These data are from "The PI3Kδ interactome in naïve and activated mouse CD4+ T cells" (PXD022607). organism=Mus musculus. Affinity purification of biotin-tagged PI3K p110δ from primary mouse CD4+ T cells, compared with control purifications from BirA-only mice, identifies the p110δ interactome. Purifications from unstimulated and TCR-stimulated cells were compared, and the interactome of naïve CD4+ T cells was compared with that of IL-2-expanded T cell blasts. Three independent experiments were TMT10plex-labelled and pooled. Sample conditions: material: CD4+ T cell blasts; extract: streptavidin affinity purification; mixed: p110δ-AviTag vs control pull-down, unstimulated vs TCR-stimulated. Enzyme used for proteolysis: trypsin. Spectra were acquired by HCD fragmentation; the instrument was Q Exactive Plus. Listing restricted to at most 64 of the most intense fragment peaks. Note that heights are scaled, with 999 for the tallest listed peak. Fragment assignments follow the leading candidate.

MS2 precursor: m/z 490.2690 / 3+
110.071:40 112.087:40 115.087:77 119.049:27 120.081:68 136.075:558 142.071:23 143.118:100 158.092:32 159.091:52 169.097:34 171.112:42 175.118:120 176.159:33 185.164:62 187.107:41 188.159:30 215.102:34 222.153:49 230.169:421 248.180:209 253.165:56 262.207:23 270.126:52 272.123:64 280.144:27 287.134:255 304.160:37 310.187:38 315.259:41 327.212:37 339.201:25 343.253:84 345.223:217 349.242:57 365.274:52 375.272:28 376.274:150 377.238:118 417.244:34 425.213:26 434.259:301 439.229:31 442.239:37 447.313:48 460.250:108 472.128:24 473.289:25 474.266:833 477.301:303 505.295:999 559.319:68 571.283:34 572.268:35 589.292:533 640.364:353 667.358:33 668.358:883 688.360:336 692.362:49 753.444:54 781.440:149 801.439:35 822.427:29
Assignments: imm. R-NH3 (112.09), imm. F (120.08), imm. Y (136.08), int GL-CO (143.12), int GL (171.11), int VD-CO (187.11), int VD (215.10), whole tag (230.17), int VDG (272.12), y2-NH3 (287.13), y2 (304.16), int GLR (327.21), a1 (349.24), b1 (377.24), y3 (417.24), b2 (434.26), int DGLR (442.24), y4 (474.27), a3 (477.30), b3 (505.30), y5-H2O (571.28), y5-NH3 (572.27), y5 (589.29), a4 (640.36), b4 (668.36), y6 (688.36), a5 (753.44), b5 (781.44), y7 (801.44)
Sequence: [TMT6plex]-FGAYIVDGLRE (prob. 99%)
Chemical formula: C65[13C]4H106N15[15N]O19
Calculated monoisotopic mass: 1467.7925 Da
Cleavages seen: 9 of 10
Neutral mass: 1467.785 Da
Termini: one end was not made by the enzyme
Order not fixed by the main ion series: R10-E11